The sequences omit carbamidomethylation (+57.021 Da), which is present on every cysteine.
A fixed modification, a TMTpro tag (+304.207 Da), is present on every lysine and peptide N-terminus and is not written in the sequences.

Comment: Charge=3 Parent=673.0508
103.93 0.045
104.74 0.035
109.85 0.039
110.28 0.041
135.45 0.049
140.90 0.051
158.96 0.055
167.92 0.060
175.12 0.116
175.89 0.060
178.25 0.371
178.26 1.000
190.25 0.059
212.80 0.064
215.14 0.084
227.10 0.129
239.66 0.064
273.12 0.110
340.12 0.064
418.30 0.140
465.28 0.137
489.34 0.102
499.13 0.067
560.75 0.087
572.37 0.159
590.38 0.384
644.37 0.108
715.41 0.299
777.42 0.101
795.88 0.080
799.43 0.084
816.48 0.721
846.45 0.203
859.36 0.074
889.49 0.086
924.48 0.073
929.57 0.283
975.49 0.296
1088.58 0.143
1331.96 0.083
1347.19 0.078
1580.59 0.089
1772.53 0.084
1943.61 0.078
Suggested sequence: LATPELLEMAQVLER (high, 99%)
Mods: only the fixed ones | Theoretical neutral mass: 2016.1250 Da | Matched intensity: 47% | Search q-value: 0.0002 | Protein's organism: Mus musculus | Residues the ladder does not order: P4-E5, Q11-E14
Fragment ions: 816.48 is b5; 590.38 is b3; 715.41 is y6; 975.49 is y8; 929.57 is b6; 846.45 is y7; 572.37 is b3-18; 1088.58 is y9; 418.30 is b1; 227.10 is int PE; 175.12 is y1; 644.37 is y5; 489.34 is b2

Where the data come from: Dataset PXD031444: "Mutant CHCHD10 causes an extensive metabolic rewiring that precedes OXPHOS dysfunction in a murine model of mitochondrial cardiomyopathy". The sample originates from Mus musculus. The sample: material: heart. Proteolysis was carried out with trypsin. Acquisition: HCD on Orbitrap Fusion Lumos.